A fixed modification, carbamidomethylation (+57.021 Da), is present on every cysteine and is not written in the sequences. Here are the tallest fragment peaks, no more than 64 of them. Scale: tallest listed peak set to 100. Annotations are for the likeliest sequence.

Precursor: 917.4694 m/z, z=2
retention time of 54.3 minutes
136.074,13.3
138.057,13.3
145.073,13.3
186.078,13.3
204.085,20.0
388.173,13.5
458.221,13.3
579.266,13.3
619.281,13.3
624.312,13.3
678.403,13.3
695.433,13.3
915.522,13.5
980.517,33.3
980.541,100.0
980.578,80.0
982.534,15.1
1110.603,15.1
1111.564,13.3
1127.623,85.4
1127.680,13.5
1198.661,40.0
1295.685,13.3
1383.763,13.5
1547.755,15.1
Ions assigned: 136.074: immonium Y, 619.281: b6-NH3, 678.403: y6-NH3, 695.433: y6, 980.541: y9, 1110.603: y10-NH3, 1127.623: y10, 1198.661: y11, 1295.685: y12-NH3, 1383.763: y13
Suggested sequence: SSIYANAFPSTPVNPLR
Chance of being right: 0.90
Elemental formula: C83H128N22O25; Intensity explained: 52%; Observed mass: 1832.924 Da

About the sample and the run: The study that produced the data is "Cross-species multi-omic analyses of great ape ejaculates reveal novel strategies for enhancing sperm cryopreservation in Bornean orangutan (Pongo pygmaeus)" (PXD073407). Species listed for the study: Pan troglodytes and Pongo pygmaeus. Digestion was done with trypsin. Acquired on Orbitrap Fusion.